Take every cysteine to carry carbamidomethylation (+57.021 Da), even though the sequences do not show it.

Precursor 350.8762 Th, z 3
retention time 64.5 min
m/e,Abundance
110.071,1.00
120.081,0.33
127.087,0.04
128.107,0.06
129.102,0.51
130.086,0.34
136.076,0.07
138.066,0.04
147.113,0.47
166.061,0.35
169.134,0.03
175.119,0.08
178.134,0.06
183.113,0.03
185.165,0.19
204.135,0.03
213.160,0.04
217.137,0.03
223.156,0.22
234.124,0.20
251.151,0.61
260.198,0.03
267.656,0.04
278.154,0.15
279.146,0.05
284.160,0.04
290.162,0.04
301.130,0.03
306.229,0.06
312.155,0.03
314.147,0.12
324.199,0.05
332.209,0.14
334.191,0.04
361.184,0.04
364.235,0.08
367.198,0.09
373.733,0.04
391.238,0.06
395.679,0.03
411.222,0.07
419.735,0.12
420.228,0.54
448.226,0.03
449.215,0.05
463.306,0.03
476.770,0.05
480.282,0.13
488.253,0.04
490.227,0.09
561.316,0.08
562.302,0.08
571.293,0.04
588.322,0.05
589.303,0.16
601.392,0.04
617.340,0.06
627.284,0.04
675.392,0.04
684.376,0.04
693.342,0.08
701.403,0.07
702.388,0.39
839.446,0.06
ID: VIHLT(-h2o)NLMK, probability 0.90
Chemical formula: C48H83N13O11S; Matched intensity: 42%; Backbone bonds with an ion: 6 of 8; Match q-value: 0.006; Neutral mass: 1049.607 Da
Ion assignments: 147.113 is y1 +K, 278.154 is y2 +M, 391.238 is y3 +L, 588.322 is y5 +T(-h2o)N, 701.403 is y6 +L, 419.735 is y7^2+ +H, 213.160 is b2 +VI, 463.306 is b4 +HL, 129.102 is y1-18, 130.086 is y1-17, 488.253 is y4-17, 571.293 is y5-17, 684.376 is y6-17, 411.222 is y7-17^2+, 332.209 is b3-18, 185.165 is a2, 334.191 is HLT(-h2o) internal, 364.235 is IHL internal, 110.071 is imm. H

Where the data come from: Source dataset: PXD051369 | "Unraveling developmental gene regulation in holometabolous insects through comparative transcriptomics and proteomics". The analysed material came from Bombyx mori. Sample conditions: material: whole animal; time: pupa, day 3 post-pupation; stage: pupa. Proteolytic enzyme: trypsin. The instrument in this experiment was Orbitrap Exploris 480; ions were fragmented by HCD.